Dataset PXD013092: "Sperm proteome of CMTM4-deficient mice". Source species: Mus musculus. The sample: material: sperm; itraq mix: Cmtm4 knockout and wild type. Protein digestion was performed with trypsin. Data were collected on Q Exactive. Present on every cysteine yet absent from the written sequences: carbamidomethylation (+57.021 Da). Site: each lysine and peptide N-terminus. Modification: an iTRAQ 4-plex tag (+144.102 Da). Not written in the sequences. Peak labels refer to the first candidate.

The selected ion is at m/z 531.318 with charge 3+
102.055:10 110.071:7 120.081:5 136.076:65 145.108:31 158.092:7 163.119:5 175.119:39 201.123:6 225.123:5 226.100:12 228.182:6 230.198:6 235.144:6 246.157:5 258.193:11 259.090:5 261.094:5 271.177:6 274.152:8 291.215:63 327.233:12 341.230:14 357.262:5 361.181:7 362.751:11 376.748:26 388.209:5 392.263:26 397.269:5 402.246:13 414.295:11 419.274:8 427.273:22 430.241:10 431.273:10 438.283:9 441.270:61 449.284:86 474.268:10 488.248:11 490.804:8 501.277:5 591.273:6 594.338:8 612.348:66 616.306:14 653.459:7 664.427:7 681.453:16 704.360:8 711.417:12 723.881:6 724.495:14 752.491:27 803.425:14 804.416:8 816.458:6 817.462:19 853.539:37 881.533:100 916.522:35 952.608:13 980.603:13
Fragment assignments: [(291.215, "y1"), (392.263, "y2"), (449.284, "y3"), (612.348, "y4"), (711.417, "y5"), (258.193, "b1"), (414.295, "b2"), (681.453, "b5"), (341.230, "b5^2"), (752.491, "b6"), (376.748, "b6^2"), (881.533, "b7"), (441.270, "b7^2"), (980.603, "b8"), (490.804, "b8^2"), (431.273, "y3-H2O"), (594.338, "y4-H2O"), (397.269, "b2-NH3"), (664.427, "b5-NH3"), (230.198, "a1"), (653.459, "a5"), (724.495, "a6"), (853.539, "a7"), (952.608, "a8"), (102.055, "Imm-E"), (136.076, "Imm-Y"), (145.108, "cleaved tag")]
Candidates:
- LRPVAAEVYGTK 99%
Formula: C67[13C]6H122N18[15N]2O19
Calculated mass: 1590.9337 Da
Cleavages seen: 9 of 11
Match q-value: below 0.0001
Source protein: Lactotransferrin (Ltf, P08071)
Residues: 92-103
Organism: Mus musculus
Observed mass: 1590.932 Da
Order not shown by the fragments: P3-A5